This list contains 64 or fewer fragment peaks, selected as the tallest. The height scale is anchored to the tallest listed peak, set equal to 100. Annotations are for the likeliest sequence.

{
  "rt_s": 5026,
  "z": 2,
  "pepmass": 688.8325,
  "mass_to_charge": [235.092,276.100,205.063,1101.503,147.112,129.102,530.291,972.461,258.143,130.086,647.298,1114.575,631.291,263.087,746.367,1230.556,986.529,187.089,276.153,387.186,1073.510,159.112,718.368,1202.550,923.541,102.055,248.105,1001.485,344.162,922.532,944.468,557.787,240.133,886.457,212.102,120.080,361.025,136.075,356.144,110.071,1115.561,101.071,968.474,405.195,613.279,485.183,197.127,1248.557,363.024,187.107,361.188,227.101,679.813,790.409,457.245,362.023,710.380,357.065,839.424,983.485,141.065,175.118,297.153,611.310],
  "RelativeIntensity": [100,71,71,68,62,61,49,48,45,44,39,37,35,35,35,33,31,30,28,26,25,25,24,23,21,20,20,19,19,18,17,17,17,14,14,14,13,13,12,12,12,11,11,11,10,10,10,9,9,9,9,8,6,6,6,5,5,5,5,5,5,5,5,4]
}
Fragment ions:
- 102.055: immonium E
- 129.102: y1-H2O
- 130.086: y1-NH3
- 147.112: y1
- 197.127: int. VP
- 227.101: int. PE
- 235.092: a2
- 258.143: y2-H2O
- 263.087: b2
- 276.153: y2
- 356.144: int. PEE
- 387.186: y3-H2O
- 405.195: y3
- 485.183: int. PEEE
- 557.787: y9^2+
- 613.279: y5-H2O
- 631.291: y5
- 647.298: b5
- 718.368: a6
- 746.367: b6
- 886.457: y7
- 944.468: a8
- 972.461: b8
- 1001.485: y8
- 1073.510: a9
- 1101.503: b9
- 1114.575: y9
- 1202.550: a10
- 1230.556: b10
Best match: C(mmts)LLDRVPEEEK (confident, 99%)
PTMs: methylthio (MMTS) blocking on C1; Monoisotopic mass: 1375.6476 Da; Mass error: +2.1 ppm; Source protein: Protein arginine N-methyltransferase 5 (PRMT5, O14744); Organism: Homo sapiens; Precursor neutral mass: 1375.650 Da

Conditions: Organism(s): Homo sapiens. Recorded for this sample: strain: HEK293T; material: cells (anti-FLAG immunoprecipitate); treatment: empty vector control; time: 48 h after transfection; extract: glycine eluate, trypsin digest. Digestion protease: trypsin. Mass spectrometer: Q Exactive. Fragmentation method: HCD.